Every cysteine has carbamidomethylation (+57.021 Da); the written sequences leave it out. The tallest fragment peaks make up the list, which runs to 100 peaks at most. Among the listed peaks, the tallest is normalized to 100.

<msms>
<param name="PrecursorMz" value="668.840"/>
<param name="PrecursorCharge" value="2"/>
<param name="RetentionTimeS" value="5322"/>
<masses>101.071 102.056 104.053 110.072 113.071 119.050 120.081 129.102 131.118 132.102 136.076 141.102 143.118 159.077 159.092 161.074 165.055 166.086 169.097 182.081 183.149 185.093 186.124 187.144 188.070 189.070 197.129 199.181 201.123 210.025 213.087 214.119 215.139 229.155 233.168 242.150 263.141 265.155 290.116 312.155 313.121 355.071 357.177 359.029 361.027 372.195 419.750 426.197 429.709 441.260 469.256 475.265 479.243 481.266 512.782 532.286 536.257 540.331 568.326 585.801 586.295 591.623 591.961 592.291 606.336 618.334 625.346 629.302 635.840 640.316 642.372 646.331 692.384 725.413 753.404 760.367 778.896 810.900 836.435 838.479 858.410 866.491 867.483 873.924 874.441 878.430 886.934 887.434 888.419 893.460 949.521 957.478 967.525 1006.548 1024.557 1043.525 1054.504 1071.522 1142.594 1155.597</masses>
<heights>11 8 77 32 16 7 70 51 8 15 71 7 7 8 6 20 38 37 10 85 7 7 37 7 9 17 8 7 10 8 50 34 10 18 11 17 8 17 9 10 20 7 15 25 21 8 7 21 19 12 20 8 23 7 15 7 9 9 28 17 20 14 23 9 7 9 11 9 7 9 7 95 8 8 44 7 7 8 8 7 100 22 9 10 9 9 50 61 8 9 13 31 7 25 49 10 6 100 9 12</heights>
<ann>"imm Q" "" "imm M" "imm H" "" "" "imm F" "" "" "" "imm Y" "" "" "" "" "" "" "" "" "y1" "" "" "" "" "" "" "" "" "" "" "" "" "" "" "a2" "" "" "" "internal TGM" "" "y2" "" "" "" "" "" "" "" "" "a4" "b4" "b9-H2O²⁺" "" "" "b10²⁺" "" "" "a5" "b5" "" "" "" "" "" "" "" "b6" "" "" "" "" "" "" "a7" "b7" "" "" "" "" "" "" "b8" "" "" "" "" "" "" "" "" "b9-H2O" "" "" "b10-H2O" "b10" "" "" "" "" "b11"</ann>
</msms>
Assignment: IFAHVGQLTGMY
Estimated confidence: secure
Also possible: none
Calculated monoisotopic mass: 1335.6645 Da
Explained intensity: 32%
Source protein: Pre-mRNA-processing-splicing factor 8 (PRPF8, Q6P2Q9)
Species: Homo sapiens
Measured neutral mass: 1335.665 Da
Order taken from the database: I1-H4, T9-G10

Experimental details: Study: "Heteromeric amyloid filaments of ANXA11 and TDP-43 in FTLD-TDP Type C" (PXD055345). Species sampled: Homo sapiens. Sample conditions: material: prefrontal cortex, sarkosyl-insoluble filament extract; clinical group: FTLD-TDP type C; extract: sarkosyl-insoluble, chymotrypsin digest; fraction: 3. The digestion used chymotrypsin. Acquired on Q Exactive Plus with HCD.